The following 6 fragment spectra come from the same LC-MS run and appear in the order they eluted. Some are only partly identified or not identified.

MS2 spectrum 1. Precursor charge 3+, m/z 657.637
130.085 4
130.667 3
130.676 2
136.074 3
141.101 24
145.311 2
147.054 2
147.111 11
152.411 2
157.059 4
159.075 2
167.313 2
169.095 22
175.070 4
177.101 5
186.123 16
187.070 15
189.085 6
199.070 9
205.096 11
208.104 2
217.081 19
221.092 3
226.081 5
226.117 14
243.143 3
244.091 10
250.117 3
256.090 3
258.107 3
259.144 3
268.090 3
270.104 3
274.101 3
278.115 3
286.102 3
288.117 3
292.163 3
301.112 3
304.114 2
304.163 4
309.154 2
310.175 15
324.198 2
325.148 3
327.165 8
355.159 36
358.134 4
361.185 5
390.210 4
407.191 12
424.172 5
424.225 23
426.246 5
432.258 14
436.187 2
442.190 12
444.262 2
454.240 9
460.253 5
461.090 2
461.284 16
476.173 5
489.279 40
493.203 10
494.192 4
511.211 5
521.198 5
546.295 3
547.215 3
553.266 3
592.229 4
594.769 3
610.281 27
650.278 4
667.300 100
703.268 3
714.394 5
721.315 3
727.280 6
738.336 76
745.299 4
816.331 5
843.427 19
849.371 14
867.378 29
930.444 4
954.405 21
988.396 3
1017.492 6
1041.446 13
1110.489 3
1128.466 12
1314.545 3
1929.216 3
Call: GKGFVPAGESSSEAGGENYK, very high, 99%
Calculated mass: 1969.9017 Da
Residues whose order the peaks leave open: G1-K2, P6-A7
Peak identities:
* 130.085 = y1-NH3+
* 136.074 = immonium Y
* 147.111 = y1+
* 157.059 = int. SS-H2O
* 159.075 = int. GE-CO
* 169.095 = b2-NH3+
* 175.070 = int. SS
* 177.101 = int. GF-CO
* 186.123 = b2+
* 187.070 = int. GE
* 189.085 = int. ES-CO
* 199.070 = int. ES-H2O
* 205.096 = int. GF
* 217.081 = int. ES
* 226.081 = int. EN-H2O
* 226.117 = b3-NH3+
* 243.143 = b3+
* 244.091 = int. EN
* 256.090 = int. GES-H2O
* 258.107 = int. AGE
* 270.104 = int. SEA-H2O
* 274.101 = int. GES
* 286.102 = int. ESS-H2O
* 288.117 = int. SEA
* 292.163 = y2-H2O+
* 301.112 = int. GEN
* 304.114 = int. ESS
* 304.163 = int. GFV
* 310.175 = y2+
* 325.148 = y6-H2O++
* 355.159 = int. PAGE
* 358.134 = int. GGEN
* 390.210 = b4+
* 407.191 = y3-NH3+
* 424.225 = y3+
* 432.258 = int. KGFV
* 442.190 = int. PAGES
* 461.284 = a5+
* 489.279 = b5+
* 553.266 = y4+
* 610.281 = y5+
* 650.278 = y6-NH3+
* 667.300 = y6+
* 714.394 = b8+
* 721.315 = y7-NH3+
* 738.336 = y7+
* 843.427 = b9+
* 849.371 = y8-H2O+
* 867.378 = y8+
* 930.444 = b10+
* 954.405 = y9+
* 1017.492 = b11+
* 1041.446 = y10+
* 1128.466 = y11+
* 1314.545 = y13+

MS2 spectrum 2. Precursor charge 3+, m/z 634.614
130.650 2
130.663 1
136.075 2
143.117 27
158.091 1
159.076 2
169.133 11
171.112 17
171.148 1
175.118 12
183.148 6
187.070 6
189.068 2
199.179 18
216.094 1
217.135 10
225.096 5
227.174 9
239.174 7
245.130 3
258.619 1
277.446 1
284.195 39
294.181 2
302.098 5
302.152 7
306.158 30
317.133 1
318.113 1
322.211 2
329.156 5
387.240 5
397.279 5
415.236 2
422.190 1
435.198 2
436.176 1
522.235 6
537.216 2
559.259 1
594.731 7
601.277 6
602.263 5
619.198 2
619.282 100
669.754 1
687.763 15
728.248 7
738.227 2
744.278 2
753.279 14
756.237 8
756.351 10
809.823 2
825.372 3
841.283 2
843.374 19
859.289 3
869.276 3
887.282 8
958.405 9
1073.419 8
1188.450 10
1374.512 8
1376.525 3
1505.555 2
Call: GIIIMGEDDDSHPSEMR, very high, 99%
Calculated mass: 1900.8295 Da
Residues whose order the peaks leave open: G1-I2, G6-E7, S11-H12
Peak identities:
* 143.117 = a2+
* 158.091 = y1-NH3+
* 159.076 = int. GE-CO
* 171.112 = b2+
* 175.118 = y1+
* 187.070 = int. GE
* 189.068 = int. MG
* 199.179 = int. II-CO
* 217.135 = int. IM-CO
* 225.096 = int. SH
* 227.174 = int. II
* 245.130 = int. IM
* 284.195 = b3+
* 302.098 = int. GED
* 302.152 = int. IMG
* 306.158 = y2+
* 397.279 = b4+
* 415.236 = int. IIMG
* 422.190 = y7++
* 435.198 = y3+
* 522.235 = y4+
* 537.216 = y9++
* 594.731 = y10++
* 601.277 = y5-H2O+
* 619.282 = y5+
* 687.763 = y12++
* 744.278 = y13-H2O++
* 753.279 = y13++
* 809.823 = y14++
* 843.374 = y7+
* 958.405 = y8+
* 1073.419 = y9+
* 1188.450 = y10+
* 1374.512 = y12+
* 1505.555 = y13+

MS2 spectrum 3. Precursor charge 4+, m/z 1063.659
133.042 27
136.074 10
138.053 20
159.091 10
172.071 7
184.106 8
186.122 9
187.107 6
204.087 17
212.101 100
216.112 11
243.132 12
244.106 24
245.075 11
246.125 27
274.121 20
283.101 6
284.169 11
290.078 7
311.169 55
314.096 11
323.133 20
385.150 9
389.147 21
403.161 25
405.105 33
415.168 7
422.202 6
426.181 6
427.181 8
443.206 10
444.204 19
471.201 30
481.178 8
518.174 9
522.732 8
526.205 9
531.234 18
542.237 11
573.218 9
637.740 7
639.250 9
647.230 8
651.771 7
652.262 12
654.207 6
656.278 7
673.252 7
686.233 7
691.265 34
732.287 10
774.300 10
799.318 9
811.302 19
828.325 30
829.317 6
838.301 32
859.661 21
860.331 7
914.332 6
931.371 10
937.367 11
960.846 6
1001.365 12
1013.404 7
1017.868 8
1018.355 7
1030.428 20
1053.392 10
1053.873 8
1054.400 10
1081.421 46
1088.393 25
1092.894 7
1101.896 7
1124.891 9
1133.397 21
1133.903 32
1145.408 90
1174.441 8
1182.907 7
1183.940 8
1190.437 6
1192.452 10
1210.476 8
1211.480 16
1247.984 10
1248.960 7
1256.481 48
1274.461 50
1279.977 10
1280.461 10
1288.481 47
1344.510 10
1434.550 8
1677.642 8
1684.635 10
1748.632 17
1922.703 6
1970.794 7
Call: GWNGQC[Carbamidomethyl]LDVDEC[Carbamidomethyl]LEPNVC[Carbamidomethyl]ANGDC[Carbamidomethyl]SNLEGSYM[Oxidation]C[Carbamidomethyl]SC[Carbamidomethyl]HK, very high, 99%
Calculated mass: 4250.6261 Da
Residues whose order the peaks leave open: G1-W2, N3-G4, Q5-D8, D10-C12, L13-E14, P15-V17, G21-D22, C23-L26, H35-K36
Peak identities:
* 133.042 = immonium C(cam)
* 136.074 = immonium Y
* 159.091 = immonium W
* 172.071 = int. NG
* 184.106 = int. PN-CO
* 212.101 = int. PN
* 216.112 = a2+
* 243.132 = int. LE
* 244.106 = b2+
* 245.075 = int. DE
* 246.125 = int. C[Carbamidomethyl]L-CO
* 274.121 = int. C[Carbamidomethyl]L
* 284.169 = y2+
* 290.078 = int. EC[Carbamidomethyl]
* 311.169 = int. PNV
* 385.150 = int. EC[Carbamidomethyl]L-H2O
* 389.147 = int. C[Carbamidomethyl]LD
* 403.161 = int. EC[Carbamidomethyl]L
* 405.105 = int. DEC[Carbamidomethyl]
* 415.168 = b4+
* 427.181 = y3-NH3+
* 444.204 = y3+
* 471.201 = int. PNVC[Carbamidomethyl]
* 526.205 = b5-NH3+
* 531.234 = y4+
* 542.237 = int. PNVC[Carbamidomethyl]A
* 573.218 = y9++
* 637.740 = y10++
* 656.278 = int. PNVC[Carbamidomethyl]AN
* 673.252 = y5-H2O+
* 686.233 = b6-NH3+
* 691.265 = y5+
* 774.300 = y6-CH4SO+
* 799.318 = b7-NH3+
* 838.301 = y6+
* 914.332 = b8-NH3+
* 931.371 = b8+
* 937.367 = y7-CH4SO+
* 960.846 = y16++
* 1001.365 = y7+
* 1013.404 = b9-NH3+
* 1017.868 = y17++
* 1030.428 = b9+
* 1053.392 = y18++
* 1081.421 = y9-CH4SO+
* 1088.393 = y8+
* 1124.891 = y19-NH3++
* 1133.397 = y19++
* 1133.903 = y19++ iso1
* 1145.408 = y9+
* 1174.441 = y20-NH3++
* 1256.481 = b11-H2O+
* 1274.461 = y10+
* 1279.977 = y22-NH3++
* 1288.481 = y22++
* 1344.510 = y23-NH3++
* 1434.550 = b12+
* 1748.632 = y14+

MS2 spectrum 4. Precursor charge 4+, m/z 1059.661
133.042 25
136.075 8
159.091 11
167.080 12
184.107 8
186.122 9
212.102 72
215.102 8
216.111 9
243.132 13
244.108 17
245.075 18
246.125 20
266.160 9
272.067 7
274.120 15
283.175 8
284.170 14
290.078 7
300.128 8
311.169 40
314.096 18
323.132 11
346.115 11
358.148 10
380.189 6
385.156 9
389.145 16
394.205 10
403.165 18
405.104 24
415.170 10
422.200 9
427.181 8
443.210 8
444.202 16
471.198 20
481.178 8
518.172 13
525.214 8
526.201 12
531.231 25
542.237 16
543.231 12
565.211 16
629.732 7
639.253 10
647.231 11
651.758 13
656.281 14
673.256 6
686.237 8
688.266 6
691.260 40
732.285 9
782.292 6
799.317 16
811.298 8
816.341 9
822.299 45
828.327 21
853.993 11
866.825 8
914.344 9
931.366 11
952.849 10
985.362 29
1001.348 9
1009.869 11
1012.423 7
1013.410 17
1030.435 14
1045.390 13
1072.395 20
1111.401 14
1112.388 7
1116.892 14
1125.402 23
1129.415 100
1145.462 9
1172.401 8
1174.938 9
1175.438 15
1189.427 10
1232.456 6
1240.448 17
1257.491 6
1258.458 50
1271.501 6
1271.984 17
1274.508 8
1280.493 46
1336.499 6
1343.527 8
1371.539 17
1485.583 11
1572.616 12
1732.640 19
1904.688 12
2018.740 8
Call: GWNGQC[Carbamidomethyl]LDVDEC[Carbamidomethyl]LEPNVC[Carbamidomethyl]ANGDC[Carbamidomethyl]SNLEGSYMC[Carbamidomethyl]SC[Carbamidomethyl]HK, very high, 99%
Calculated mass: 4234.6312 Da
Residues whose order the peaks leave open: G1-W2, C6-L7, C12-E14, P15-N16, G21-D22, H35-K36
Peak identities:
* 133.042 = immonium C(cam)
* 136.075 = immonium Y
* 159.091 = immonium W
* 184.107 = int. PN-CO
* 212.102 = int. PN
* 215.102 = int. DV
* 216.111 = a2+
* 243.132 = int. LE
* 244.108 = b2+
* 245.075 = int. DE
* 246.125 = int. C[Carbamidomethyl]L-CO
* 266.160 = y2-H2O+
* 272.067 = int. EC[Carbamidomethyl]-H2O
* 274.120 = int. C[Carbamidomethyl]L
* 284.170 = y2+
* 290.078 = int. EC[Carbamidomethyl]
* 300.128 = int. NGQ
* 311.169 = int. PNV
* 346.115 = int. GQC[Carbamidomethyl]
* 358.148 = b3+
* 389.145 = int. C[Carbamidomethyl]LD
* 403.165 = int. EC[Carbamidomethyl]L
* 405.104 = int. DEC[Carbamidomethyl]
* 415.170 = b4+
* 443.210 = int. LDVD
* 444.202 = y3+
* 471.198 = int. PNVC[Carbamidomethyl]
* 525.214 = b5-H2O+
* 526.201 = b5-NH3+
* 531.231 = y4+
* 542.237 = int. PNVC[Carbamidomethyl]A
* 543.231 = b5+
* 565.211 = y9++
* 629.732 = y10++
* 656.281 = int. PNVC[Carbamidomethyl]AN
* 673.256 = y5-H2O+
* 686.237 = b6-NH3+
* 691.260 = y5+
* 799.317 = b7-NH3+
* 816.341 = b7+
* 822.299 = y6+
* 853.993 = y22+++
* 866.825 = y14++
* 914.344 = b8-NH3+
* 931.366 = b8+
* 952.849 = y16++
* 985.362 = y7+
* 1001.348 = y17-NH3++
* 1009.869 = y17++
* 1012.423 = b9-H2O+
* 1013.410 = b9-NH3+
* 1030.435 = b9+
* 1045.390 = y18++
* 1072.395 = y8+
* 1111.401 = y9-H2O+
* 1112.388 = y9-NH3+
* 1116.892 = y19-NH3++
* 1125.402 = y19++
* 1129.415 = y9+
* 1145.462 = b10+
* 1174.938 = y20++
* 1175.438 = y20++ iso1
* 1240.448 = y10-H2O+
* 1258.458 = y10+
* 1274.508 = b11+
* 1280.493 = y22++
* 1336.499 = y23-NH3++
* 1371.539 = y11+
* 1485.583 = y12+
* 1572.616 = y13+
* 1732.640 = y14+
* 1904.688 = y16+
* 2018.740 = y17+

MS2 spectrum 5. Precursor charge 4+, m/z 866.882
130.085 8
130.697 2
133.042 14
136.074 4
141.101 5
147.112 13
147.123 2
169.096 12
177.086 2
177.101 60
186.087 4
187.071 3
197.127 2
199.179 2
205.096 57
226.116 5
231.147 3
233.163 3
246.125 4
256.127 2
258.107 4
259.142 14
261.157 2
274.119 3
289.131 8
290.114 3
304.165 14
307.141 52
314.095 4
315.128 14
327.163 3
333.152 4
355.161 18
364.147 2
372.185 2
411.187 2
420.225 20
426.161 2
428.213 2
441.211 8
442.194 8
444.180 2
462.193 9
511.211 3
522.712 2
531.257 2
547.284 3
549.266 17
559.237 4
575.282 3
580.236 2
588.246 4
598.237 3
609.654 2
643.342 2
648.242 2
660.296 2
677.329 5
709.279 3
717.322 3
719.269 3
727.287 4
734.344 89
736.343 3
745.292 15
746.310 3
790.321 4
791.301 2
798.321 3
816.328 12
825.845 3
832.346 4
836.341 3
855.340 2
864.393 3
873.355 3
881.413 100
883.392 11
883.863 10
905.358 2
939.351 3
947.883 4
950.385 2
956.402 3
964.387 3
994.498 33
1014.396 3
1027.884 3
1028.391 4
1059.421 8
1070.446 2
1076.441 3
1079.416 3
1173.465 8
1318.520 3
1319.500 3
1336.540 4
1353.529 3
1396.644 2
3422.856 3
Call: GFVPAGESSSEAGGENYKDADEC[Carbamidomethyl]LLFGQEIC[Carbamidomethyl]K, high, 90%
Calculated mass: 3463.5184 Da
Residues whose order the peaks leave open: G1-F2, P4-D21, E22-L24
Peak identities:
* 130.085 = y1-NH3+
* 133.042 = immonium C(cam)
* 136.074 = immonium Y
* 141.101 = int. PA-CO
* 147.112 = y1+
* 169.096 = int. PA
* 177.101 = a2+
* 186.087 = int. GQ
* 187.071 = int. GE
* 197.127 = int. VP
* 205.096 = b2+
* 226.116 = int. PAG
* 233.163 = int. LF-CO
* 246.125 = int. C[Carbamidomethyl]L-CO
* 258.107 = int. QE
* 261.157 = int. LF
* 274.119 = int. C[Carbamidomethyl]L
* 289.131 = y2-H2O+
* 290.114 = y2-NH3+
* 304.165 = b3+
* 307.141 = y2+
* 315.128 = int. GQE
* 333.152 = int. FGQ
* 355.161 = int. PAGE
* 420.225 = y3+
* 428.213 = int. GQEI
* 441.211 = y7++
* 442.194 = int. PAGES
* 462.193 = int. FGQE
* 531.257 = y4-H2O+
* 549.266 = y4+
* 660.296 = y5-NH3+
* 677.329 = y5+
* 717.322 = y6-NH3+
* 734.344 = y6+
* 864.393 = y7-NH3+
* 881.413 = y7+
* 994.498 = y8+
* 1396.644 = y11+

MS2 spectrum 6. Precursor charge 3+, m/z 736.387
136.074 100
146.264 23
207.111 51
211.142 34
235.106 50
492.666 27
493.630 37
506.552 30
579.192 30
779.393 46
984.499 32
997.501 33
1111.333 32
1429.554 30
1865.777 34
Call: YAFPLAHSLPLFAFLNEEK, low, 60%
Peak identities:
* 136.074 = immonium Y
* 207.111 = a2+
* 235.106 = b2+
* 779.393 = y6+
* 997.501 = y8+

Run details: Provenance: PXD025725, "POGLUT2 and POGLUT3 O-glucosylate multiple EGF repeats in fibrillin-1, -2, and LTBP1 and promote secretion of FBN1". The material is from Homo sapiens. Sample details: strain: HEK293T; material: recombinant protein purified from conditioned medium; genotype: wild type; protein: LTBP1. enzyme=trypsin. The spectra come from Q Exactive, and fragmentation was by HCD.